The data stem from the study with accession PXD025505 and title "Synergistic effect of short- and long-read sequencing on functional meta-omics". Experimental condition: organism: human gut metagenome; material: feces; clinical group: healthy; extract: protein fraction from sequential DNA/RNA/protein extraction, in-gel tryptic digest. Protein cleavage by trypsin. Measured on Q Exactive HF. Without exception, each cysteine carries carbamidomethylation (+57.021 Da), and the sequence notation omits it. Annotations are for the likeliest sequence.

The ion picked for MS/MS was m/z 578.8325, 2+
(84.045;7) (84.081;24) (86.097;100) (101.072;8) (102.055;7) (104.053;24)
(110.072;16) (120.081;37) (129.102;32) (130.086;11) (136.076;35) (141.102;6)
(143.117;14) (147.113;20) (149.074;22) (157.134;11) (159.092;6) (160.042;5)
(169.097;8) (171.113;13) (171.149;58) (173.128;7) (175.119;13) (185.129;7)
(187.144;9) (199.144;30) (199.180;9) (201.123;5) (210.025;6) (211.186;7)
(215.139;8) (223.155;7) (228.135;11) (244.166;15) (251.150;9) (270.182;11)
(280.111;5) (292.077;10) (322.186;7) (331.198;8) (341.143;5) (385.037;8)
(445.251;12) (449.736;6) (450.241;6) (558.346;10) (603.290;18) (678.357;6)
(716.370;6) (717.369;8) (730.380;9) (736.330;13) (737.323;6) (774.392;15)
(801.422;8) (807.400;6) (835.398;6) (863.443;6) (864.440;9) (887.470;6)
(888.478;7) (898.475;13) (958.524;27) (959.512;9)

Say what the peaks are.
84.081 → Imm-K-NH3
86.097 → Imm-L/I
129.102 → y1-H2O
130.086 → y1-NH3
147.113 → y1
171.149 → a2
199.144 → b2
244.166 → y2
270.182 → b3
331.198 → y3
958.524 → y9

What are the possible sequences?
{"VVAINDLTSPK": "very strong"}

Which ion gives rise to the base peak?
m/z 86.097 is assigned as Imm-L/I, that is, the immonium ion of leucine or isoleucine.

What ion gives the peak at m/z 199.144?
That's b2 at m/z 199.144, in other words the first 2 residues (VV), charge 1+.

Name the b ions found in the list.
b2 and b3.